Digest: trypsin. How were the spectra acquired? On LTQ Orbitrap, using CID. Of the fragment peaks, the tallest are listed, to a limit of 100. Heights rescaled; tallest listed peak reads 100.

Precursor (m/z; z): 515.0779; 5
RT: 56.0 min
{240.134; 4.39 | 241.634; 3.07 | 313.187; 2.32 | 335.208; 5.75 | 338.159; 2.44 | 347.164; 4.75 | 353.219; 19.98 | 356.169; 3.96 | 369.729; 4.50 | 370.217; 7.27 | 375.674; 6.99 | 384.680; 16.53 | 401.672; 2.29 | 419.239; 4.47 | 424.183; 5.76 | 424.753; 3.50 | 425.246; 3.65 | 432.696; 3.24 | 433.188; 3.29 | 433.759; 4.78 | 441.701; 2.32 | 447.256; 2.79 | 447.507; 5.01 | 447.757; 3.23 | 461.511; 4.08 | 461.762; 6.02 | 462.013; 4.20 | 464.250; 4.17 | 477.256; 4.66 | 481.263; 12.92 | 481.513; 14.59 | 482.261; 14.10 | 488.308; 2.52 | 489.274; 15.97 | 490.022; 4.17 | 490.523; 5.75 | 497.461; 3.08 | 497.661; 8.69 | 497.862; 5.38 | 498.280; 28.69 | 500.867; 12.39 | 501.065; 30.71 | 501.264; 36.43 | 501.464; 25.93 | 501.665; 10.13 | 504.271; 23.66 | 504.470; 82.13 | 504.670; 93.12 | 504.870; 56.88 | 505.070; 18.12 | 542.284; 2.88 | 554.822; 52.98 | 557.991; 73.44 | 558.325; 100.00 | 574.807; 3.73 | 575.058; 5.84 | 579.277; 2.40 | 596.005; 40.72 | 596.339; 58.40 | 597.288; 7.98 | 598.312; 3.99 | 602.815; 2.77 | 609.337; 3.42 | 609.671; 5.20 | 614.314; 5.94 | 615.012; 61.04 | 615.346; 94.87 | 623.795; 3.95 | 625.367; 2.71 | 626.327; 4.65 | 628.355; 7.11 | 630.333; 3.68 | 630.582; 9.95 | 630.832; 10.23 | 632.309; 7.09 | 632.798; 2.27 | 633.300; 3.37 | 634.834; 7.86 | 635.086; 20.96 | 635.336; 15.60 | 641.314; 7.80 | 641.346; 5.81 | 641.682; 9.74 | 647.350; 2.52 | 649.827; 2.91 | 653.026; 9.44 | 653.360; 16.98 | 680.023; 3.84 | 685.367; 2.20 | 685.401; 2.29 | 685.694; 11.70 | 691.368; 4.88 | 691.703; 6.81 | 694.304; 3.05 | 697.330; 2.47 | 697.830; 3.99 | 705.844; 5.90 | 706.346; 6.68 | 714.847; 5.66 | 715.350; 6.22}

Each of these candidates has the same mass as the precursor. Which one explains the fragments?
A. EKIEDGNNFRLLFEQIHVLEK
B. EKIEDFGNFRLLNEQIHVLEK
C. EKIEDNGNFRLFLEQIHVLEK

C fits best. b and y ions with a match: 13 for A, 8 for B and 15 for C.

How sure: 99%
Peak labels: 240.134 = b2-H2O, 241.634 = b4-H2O++, 313.187 = y5++, 353.219 = b3-H2O, 356.169 = b6-H2O++, 369.729 = y6++, 370.217 = y9+++, 384.680 = b7-H2O++, 419.239 = y10+++, 424.753 = y7-H2O++, 425.246 = y7-NH3++, 433.759 = y7++, 441.701 = b8-H2O++, 482.261 = b4-H2O, 488.308 = y4, 489.274 = y8-H2O++, 498.280 = y8++, 554.822 = y9++, 557.991 = y13+++, 558.325 = y13+++ 13C, 596.005 = y14+++, 596.339 = y14+++ 13C, 597.288 = b5-H2O, 615.012 = y15+++, 615.346 = y15+++ 13C, 625.367 = y5, 628.355 = y10++, 649.827 = b11-H2O++, 653.026 = y16+++, 653.360 = y16+++ 13C, 691.368 = y17+++, 691.703 = y17+++ 13C